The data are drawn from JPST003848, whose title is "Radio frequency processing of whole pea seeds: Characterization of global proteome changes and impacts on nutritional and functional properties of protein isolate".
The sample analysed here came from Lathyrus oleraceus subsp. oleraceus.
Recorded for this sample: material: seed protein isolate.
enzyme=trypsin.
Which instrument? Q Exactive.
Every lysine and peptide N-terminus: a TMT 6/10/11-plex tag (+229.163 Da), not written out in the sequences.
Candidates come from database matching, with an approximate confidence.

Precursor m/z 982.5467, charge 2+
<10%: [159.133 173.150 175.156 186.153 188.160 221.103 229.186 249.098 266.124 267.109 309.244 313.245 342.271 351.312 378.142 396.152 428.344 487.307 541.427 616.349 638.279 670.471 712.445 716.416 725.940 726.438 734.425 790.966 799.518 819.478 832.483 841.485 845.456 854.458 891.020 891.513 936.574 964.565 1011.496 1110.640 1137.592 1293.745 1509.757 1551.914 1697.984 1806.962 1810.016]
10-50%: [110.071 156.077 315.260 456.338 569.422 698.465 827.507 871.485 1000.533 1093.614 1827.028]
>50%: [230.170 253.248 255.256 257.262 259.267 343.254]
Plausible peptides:
1. ILLEEHEKETQH (prob. 98%)
Cleavages seen: 9 of 11 | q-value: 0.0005 | Source protein: Cupin type-1 domain-containing protein (KIW84_056028, A0A9D4X1R0) | Taxon: Pisum sativum | Measured neutral mass: 1963.079 Da | Termini: one end was not made by the enzyme | Order not fixed by the main ion series: E9-Q11
Explained peaks: 156.077 [y1], 871.485 [y5], 1000.533 [y6], 1137.592 [y7], 343.254 [b1], 456.338 [b2], 569.422 [b3], 698.465 [b4], 827.507 [b5], 964.565 [b6], 1093.614 [b7], 725.940 [b8^2+], 266.124 [y2-18], 267.109 [y2-17], 854.458 [y5-17], 315.260 [a1], 428.344 [a2], 541.427 [a3], 670.471 [a4], 799.518 [a5], 936.574 [a6], 378.142 [internal EEH-18], 396.152 [internal EEH], 616.349 [internal EKE], 716.416 [internal KETQ], 110.071 [H immonium], 230.170 [cleaved tag]